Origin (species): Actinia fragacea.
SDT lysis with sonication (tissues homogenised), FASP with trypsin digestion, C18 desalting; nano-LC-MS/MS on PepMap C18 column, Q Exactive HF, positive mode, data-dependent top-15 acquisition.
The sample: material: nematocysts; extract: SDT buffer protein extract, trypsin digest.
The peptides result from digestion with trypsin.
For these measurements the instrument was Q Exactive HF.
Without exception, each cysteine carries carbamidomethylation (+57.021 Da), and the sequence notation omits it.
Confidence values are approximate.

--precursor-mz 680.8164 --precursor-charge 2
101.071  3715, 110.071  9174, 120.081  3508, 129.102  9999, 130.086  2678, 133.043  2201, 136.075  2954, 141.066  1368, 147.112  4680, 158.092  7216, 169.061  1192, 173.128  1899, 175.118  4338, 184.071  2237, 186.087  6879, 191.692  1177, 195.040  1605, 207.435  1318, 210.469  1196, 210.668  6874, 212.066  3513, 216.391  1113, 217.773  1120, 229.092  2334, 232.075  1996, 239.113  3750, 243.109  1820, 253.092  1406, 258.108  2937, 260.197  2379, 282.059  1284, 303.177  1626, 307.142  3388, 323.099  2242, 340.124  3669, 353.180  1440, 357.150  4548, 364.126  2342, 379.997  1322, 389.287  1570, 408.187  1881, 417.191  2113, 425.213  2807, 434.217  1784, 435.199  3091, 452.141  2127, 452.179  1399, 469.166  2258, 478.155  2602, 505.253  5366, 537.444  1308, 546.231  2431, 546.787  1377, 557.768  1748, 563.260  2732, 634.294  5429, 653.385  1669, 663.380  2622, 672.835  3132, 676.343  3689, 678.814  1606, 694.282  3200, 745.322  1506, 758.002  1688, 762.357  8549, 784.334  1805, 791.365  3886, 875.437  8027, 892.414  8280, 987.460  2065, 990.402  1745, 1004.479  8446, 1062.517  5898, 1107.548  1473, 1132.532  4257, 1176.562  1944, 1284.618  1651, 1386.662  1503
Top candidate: NNQELQEAMQR (0.99)
Elemental formula: C53H89N19O21S
Bonds covered: 9 of 10
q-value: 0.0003
Order taken from the database: none
Explained peaks:
175.118: y(1)
303.177: y(2)
434.217: y(3)
505.253: y(4)
634.294: y(5)
762.357: y(6)
875.437: y(7)
1004.479: y(8)
1132.532: y(9)
229.092: b(2)
357.150: b(3)
158.092: y(1)-NH3
417.191: y(3)-NH3
745.322: y(6)-NH3
987.460: y(8)-NH3
557.768: y(9)-H2O^2+
212.066: b(2)-NH3
340.124: b(3)-NH3
469.166: b(4)-NH3
101.071: imm(Q)